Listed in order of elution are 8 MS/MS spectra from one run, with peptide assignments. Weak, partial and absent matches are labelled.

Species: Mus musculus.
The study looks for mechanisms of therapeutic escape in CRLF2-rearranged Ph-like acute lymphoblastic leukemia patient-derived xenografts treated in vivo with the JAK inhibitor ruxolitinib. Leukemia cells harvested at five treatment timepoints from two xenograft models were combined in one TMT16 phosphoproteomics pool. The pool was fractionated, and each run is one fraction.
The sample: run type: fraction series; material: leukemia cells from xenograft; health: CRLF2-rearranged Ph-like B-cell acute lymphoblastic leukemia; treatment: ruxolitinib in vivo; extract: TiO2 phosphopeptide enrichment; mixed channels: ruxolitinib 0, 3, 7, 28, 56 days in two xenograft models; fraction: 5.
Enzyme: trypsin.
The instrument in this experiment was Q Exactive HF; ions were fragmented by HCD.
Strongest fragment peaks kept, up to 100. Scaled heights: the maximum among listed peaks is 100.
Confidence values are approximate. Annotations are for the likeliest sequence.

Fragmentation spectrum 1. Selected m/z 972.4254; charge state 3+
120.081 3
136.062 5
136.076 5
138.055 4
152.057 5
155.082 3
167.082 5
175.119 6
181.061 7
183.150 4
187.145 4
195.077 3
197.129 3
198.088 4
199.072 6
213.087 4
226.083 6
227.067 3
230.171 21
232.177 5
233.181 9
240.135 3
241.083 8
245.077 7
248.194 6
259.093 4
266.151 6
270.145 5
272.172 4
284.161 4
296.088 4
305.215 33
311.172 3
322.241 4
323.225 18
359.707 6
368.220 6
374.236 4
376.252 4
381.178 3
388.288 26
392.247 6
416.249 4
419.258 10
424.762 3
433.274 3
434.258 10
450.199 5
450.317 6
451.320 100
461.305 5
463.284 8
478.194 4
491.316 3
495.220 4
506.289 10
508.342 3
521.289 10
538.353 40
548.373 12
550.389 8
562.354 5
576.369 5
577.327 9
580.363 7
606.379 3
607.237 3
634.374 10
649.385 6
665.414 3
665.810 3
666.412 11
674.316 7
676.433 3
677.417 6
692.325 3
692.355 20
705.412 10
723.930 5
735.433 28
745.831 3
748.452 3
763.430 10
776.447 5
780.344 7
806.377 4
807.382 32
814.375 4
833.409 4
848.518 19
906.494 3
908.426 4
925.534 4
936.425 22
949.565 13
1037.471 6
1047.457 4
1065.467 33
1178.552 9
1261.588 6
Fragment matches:
451.320,y1
538.353,y2
666.412,y3
833.409,y4
419.258,b1
506.289,b2
577.327,b3
692.355,b4
807.382,b5
936.425,b6
1065.467,b7
1178.552,b8
649.385,y3-NH3
735.433,y4-H3PO4
368.220,y4-H3PO4++
848.518,y5-H3PO4
424.762,y5-H3PO4++
949.565,y6-H3PO4
1047.457,b7-H2O
1261.588,b9-H3PO4
908.426,a6
1037.471,a7
227.067,internal-DE-H2O
241.083,internal-EE-H2O
245.077,internal-DE
259.093,internal-EE
495.220,internal-S(ph)LTL
305.215,tag ion
First choice: (tmtpro)-NSADDEELT(ph)NDS(ph)LTLS(ph)QSK(tmtpro)
Estimated probability: 95%
From protein: PHD finger protein 14 (Phf14, Q9D4H9)

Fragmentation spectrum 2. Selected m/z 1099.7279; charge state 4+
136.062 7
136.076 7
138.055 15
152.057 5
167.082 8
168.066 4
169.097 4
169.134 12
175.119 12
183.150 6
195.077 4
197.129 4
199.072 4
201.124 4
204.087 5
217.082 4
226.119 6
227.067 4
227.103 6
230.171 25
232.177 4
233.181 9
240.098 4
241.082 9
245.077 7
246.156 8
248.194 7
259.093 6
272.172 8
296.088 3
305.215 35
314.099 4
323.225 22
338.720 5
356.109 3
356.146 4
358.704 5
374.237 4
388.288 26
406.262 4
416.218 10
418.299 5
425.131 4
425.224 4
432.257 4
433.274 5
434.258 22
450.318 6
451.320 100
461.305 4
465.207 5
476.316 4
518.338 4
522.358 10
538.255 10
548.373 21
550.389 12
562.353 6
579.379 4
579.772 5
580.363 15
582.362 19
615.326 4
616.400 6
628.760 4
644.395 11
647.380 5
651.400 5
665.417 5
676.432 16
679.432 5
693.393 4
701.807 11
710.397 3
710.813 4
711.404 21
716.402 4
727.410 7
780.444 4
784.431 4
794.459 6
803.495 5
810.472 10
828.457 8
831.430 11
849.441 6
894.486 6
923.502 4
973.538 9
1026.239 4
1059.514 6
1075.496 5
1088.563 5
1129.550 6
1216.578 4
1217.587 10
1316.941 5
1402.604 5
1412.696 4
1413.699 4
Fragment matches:
451.320,y1
582.362,y2
711.404,y3
810.472,y4
973.538,y5
1088.563,y6
518.338,b2
647.380,b3
465.207,b5++
693.393,y3-H2O
716.402,b4-H3PO4
358.704,b4-H3PO4++
831.430,b5-H3PO4
416.218,b5-H3PO4++
1075.496,b7-H3PO4
538.255,b7-H3PO4++
628.760,b8-H2O++
710.813,b10-H3PO4++
136.076,Y immonium
305.215,tag ion
First choice: (tmtpro)-GRES(ph)DEDTEDAS(ph)ET(ph)DLAK(tmtpro)HDEEDYVEMK(tmtpro)
Estimated probability: 50%
Not ruled out: (tmtpro)-GRES(ph)DEDT(ph)EDAS(ph)ETDLAK(tmtpro)HDEEDYVEMK(tmtpro), 25%; (tmtpro)-GRES(ph)DEDT(ph)EDASET(ph)DLAK(tmtpro)HDEEDYVEMK(tmtpro), 15%
Too few site-determining ions to place the modification firmly.
From protein: Sin3 histone deacetylase corepressor complex component SDS3 (Suds3, Q8BR65)

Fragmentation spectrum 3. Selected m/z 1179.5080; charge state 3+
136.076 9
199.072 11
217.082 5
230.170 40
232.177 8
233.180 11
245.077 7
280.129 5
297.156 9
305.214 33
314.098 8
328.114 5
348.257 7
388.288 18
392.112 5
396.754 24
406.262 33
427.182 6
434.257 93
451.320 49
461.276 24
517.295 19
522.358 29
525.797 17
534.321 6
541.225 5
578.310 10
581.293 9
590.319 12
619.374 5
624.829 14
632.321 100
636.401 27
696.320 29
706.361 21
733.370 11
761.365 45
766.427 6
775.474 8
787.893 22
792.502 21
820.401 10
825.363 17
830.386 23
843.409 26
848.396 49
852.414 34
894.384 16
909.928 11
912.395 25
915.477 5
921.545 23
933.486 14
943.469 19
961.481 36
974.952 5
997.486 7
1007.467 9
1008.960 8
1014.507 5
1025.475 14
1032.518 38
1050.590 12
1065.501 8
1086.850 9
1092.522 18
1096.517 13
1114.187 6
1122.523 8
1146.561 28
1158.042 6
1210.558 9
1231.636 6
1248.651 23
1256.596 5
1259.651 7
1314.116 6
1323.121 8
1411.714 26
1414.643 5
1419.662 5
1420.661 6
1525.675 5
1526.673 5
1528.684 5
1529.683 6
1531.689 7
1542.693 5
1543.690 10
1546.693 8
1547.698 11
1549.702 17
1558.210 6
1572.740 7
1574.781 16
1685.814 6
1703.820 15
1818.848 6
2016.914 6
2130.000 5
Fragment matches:
451.320,y1
522.358,y2
636.401,y3
792.502,y4
396.754,y4++
921.545,y5
461.276,y5++
1050.590,y6
525.797,y6++
590.319,y7++
434.257,b1
581.293,b2
696.320,b3
825.363,b4
912.395,b5
1025.475,b6
1096.517,b7
1210.558,b8
619.374,y3-NH3
775.474,y4-NH3
1248.651,y8-H3PO4
624.829,y8-H3PO4++
1411.714,y9-H3PO4
706.361,y9-H3PO4++
1574.781,y10-H3PO4
787.893,y10-H3PO4++
1703.820,y11-H3PO4
852.414,y11-H3PO4++
1818.848,y12-H3PO4
909.928,y12-H3PO4++
517.295,b2-CH4SO
632.321,b3-CH4SO
761.365,b4-CH4SO
848.396,b5-CH4SO
894.384,b5-H2O
961.481,b6-CH4SO
1007.467,b6-H2O
1032.518,b7-CH4SO
1146.561,b8-CH4SO
1259.651,b9-CH4SO
406.262,a1
997.486,a6
199.072,internal-ES-H2O
217.082,internal-ES
245.077,internal-DE
392.112,internal-M(ox)DE
136.076,Y immonium
305.214,tag ion
First choice: (tmtpro)-EM(ox)DESLANLS(ph)EDEYYS(ph)EEERNAK(tmtpro) picked at isotope +1
Estimated probability: 99%
From protein: Lysine-specific histone demethylase 1A (Kdm1a, Q6ZQ88)

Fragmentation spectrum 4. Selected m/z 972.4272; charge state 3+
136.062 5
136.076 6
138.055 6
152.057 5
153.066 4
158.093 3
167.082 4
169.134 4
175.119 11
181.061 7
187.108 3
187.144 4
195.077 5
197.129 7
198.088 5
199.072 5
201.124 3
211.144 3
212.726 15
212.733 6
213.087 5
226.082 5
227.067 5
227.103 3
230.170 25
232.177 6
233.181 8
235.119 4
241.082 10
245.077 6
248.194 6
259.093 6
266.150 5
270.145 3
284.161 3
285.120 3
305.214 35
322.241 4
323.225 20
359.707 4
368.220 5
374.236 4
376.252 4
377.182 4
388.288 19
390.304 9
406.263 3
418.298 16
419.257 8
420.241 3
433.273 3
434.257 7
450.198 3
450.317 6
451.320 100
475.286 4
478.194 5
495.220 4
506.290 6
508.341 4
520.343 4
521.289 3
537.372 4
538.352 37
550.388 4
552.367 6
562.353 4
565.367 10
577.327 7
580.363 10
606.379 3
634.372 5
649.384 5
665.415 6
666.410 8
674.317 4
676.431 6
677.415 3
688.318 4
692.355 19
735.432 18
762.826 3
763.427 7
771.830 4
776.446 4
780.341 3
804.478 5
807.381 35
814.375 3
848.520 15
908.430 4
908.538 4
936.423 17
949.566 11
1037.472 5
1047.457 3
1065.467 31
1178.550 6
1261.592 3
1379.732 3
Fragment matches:
451.320,y1
538.352,y2
666.410,y3
419.257,b1
506.290,b2
577.327,b3
692.355,b4
807.381,b5
936.423,b6
1065.467,b7
1178.550,b8
520.343,y2-H2O
649.384,y3-NH3
735.432,y4-H3PO4
368.220,y4-H3PO4++
848.520,y5-H3PO4
949.566,y6-H3PO4
475.286,y6-H3PO4++
1047.457,b7-H2O
1261.592,b9-H3PO4
908.430,a6
1037.472,a7
227.067,internal-DE-H2O
241.082,internal-EE-H2O
245.077,internal-DE
259.093,internal-EE
495.220,internal-S(ph)LTL
305.214,tag ion
First choice: (tmtpro)-NSADDEELT(ph)NDS(ph)LTLS(ph)QSK(tmtpro)
Estimated probability: 95%
From protein: PHD finger protein 14 (Phf14, Q9D4H9)

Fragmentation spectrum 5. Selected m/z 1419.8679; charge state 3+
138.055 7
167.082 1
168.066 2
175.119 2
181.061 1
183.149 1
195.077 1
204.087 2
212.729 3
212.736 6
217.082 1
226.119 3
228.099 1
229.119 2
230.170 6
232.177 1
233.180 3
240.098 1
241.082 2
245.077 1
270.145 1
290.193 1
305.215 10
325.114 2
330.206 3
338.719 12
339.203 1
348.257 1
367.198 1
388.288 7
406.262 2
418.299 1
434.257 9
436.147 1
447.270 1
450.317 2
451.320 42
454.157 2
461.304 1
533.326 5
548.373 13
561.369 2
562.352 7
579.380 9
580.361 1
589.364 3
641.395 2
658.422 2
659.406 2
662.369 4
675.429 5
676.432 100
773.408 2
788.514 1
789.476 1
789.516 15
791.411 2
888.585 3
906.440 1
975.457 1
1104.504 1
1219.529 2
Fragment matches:
451.320,y1
579.380,y2
290.193,y2++
676.432,y3
338.719,y3++
789.516,y4
888.585,y5
434.257,b1
533.326,b2
662.369,b3
791.411,b4
906.440,b5
561.369,y2-H2O
562.352,y2-NH3
658.422,y3-H2O
659.406,y3-NH3
330.206,y3-NH3++
773.408,b4-H2O
975.457,b6-H3PO4
1104.504,b7-H3PO4
1219.529,b8-H3PO4
406.262,a1
217.082,internal-ED-CO
226.119,internal-PQ
229.119,internal-VE
245.077,internal-ED
339.203,internal-IPQ
305.215,tag ion
First choice: (tmtpro)-EVEEDS(ph)EDEEM(ox)S(ph)EDEDDS(ph)S(ph)GEEEVVIPQK(tmtpro)
Estimated probability: 85%
From protein: Nucleolin (Ncl, P09405)

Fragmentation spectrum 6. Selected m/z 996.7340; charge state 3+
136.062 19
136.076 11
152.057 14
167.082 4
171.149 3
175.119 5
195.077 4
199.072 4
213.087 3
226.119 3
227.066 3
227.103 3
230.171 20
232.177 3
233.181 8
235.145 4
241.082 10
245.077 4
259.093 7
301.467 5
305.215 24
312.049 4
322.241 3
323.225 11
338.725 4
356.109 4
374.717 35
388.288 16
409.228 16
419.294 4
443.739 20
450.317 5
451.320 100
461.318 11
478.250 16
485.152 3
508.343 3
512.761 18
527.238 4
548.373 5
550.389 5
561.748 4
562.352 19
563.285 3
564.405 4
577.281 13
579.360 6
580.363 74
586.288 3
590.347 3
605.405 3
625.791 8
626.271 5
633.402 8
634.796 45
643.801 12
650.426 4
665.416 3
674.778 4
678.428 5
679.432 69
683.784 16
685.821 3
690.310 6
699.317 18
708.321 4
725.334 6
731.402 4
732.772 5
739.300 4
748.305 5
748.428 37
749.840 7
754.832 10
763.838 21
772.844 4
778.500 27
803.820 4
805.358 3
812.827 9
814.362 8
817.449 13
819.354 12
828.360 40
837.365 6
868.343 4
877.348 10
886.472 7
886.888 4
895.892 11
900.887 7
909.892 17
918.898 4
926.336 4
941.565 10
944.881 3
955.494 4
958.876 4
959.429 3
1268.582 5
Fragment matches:
451.320,y1
580.363,y2
679.432,y3
778.500,y4
941.565,y5
461.318,b1
633.402,b3
748.428,b4
374.717,b4++
562.352,y2-H2O
944.881,y12-H2O++
731.402,b4-NH3
817.449,b5-H3PO4
409.228,b5-H3PO4++
605.405,a3
136.076,Y immonium
305.215,tag ion
First choice: (tmtpro)-RTADS(ph)S(ph)S(ph)S(ph)EDEEEYVVEK(tmtpro)
Estimated probability: 90%
From protein: Chromobox protein homolog 5 (Cbx5, Q61686)

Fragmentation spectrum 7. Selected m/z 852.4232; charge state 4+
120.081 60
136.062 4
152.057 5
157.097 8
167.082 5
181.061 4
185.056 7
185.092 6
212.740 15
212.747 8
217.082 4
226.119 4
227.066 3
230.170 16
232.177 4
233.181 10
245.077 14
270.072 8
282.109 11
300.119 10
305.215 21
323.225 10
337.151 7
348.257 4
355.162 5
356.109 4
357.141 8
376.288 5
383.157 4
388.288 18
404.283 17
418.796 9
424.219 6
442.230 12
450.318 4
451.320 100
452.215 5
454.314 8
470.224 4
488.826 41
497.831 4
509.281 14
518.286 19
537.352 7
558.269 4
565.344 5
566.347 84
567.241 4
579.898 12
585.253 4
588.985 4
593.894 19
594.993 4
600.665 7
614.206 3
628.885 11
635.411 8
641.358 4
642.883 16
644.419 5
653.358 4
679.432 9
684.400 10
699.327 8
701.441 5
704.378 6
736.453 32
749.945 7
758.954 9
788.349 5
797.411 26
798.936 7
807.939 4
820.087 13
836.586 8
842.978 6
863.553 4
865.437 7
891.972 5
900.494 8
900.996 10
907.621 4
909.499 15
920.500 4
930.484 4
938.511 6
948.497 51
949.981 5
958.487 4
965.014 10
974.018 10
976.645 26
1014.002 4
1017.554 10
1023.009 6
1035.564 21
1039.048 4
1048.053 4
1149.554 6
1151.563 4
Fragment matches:
451.320,y1
566.347,y2
679.432,y3
736.453,y4
558.269,y7++
404.283,b1
836.586,b2
418.796,b2++
907.621,b3
454.314,b3++
642.883,b6++
807.939,b9++
958.487,b12++
1023.009,b13++
920.500,y6-H3PO4
1017.554,y7-H3PO4
509.281,y7-H3PO4++
976.645,b4-H3PO4
488.826,b4-H3PO4++
537.352,b5-H3PO4++
593.894,b6-H3PO4++
644.419,b7-H3PO4++
684.400,b7-H2O++
701.441,b8-H3PO4++
758.954,b9-H3PO4++
798.936,b9-H2O++
891.972,b11-H2O++
909.499,b12-H3PO4++
949.981,b12-NH3++
974.018,b13-H3PO4++
1014.002,b13-H2O++
376.288,a1
217.082,internal-ED-CO
227.066,internal-ED-H2O
245.077,internal-ED
120.081,F immonium
305.215,tag ion
First choice: (tmtpro)-VK(tmtpro)AS(ph)PITNDGEDEFVPS(ph)DGLDK(tmtpro) picked at isotope +1
Estimated probability: 95%
From protein: DNA topoisomerase 2-beta (Top2b, Q64511)

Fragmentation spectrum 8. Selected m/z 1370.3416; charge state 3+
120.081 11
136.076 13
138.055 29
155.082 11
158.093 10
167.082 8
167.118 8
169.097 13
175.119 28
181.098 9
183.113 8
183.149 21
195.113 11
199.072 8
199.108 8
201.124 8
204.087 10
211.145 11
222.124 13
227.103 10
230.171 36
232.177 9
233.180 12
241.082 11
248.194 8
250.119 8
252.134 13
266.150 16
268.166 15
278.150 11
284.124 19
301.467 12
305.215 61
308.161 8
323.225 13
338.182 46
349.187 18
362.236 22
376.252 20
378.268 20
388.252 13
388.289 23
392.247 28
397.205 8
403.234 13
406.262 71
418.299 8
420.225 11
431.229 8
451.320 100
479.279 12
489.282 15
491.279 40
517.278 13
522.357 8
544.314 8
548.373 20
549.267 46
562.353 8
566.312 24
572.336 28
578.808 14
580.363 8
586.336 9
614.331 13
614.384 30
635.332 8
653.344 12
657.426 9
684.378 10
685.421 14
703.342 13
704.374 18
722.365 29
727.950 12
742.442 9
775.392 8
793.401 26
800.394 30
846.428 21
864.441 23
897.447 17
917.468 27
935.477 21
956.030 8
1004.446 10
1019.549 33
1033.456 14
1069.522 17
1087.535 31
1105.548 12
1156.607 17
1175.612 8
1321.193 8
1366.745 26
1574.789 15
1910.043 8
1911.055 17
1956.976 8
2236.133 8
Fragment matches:
451.320,y1
614.384,y2
742.442,y3
1019.549,y6
1156.607,y7
578.808,y7++
1366.745,y9
1910.043,y14
392.247,b1
479.279,b2
566.312,b3
653.344,b4
1033.456,b8
635.332,b4-H2O
722.365,b5-H3PO4
793.401,b6-H3PO4
864.441,b7-H3PO4
935.477,b8-H3PO4
252.134,internal-PPG
266.150,internal-PPA
268.166,internal-PLG
284.124,internal-PAD
349.187,internal-PPPG
397.205,internal-ADPL
420.225,internal-PGPPA
431.229,internal-PLGY
517.278,internal-PPGPPA
544.314,internal-PLGYL
549.267,internal-PPAPAD
136.076,Y immonium
305.215,tag ion
1911.055,y14 iso1
First choice: (tmtpro)-SSSSS(ph)AAAST(ph)PPPGPPAPADPLGYLPLHGGYQYK(tmtpro) picked at isotope +2
Estimated probability: 70%
Not ruled out: (tmtpro)-SSSSS(ph)AAAS(ph)TPPPGPPAPADPLGYLPLHGGYQYK(tmtpro) picked at isotope +2, 10%
Too few site-determining ions to place the modification firmly.